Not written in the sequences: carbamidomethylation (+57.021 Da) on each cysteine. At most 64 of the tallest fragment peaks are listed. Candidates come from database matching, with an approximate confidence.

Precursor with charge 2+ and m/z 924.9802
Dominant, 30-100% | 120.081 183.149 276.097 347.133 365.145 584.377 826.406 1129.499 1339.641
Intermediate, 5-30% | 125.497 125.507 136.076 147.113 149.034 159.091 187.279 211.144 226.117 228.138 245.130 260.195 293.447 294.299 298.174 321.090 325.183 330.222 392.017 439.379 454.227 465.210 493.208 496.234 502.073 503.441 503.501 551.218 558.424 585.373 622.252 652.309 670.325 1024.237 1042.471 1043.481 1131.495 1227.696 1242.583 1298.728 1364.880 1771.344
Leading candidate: [+43.0058]-YSAWAESVTNLPQVIK [about even]
Precursor neutral mass: 1847.946 Da
Peak annotations: [(147.113, "y1+"), (260.195, "y2+"), (584.377, "y5+"), (1227.696, "y11+"), (1298.728, "y12+"), (365.145, "b3+"), (551.218, "b4+"), (622.252, "b5+"), (276.097, "b2-H2O+"), (347.133, "b3-H2O+"), (325.183, "NLP internal"), (136.076, "Y immonium"), (159.091, "W immonium")]

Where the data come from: The study's record names Mycobacterium tuberculosis and Homo sapiens. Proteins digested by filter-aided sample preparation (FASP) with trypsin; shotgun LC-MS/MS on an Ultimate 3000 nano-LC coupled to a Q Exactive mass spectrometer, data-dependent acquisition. Sample details: material: blood plasma; extract: FASP tryptic digest. Proteolysis was carried out with trypsin. Which instrument and fragmentation? Q Exactive and HCD.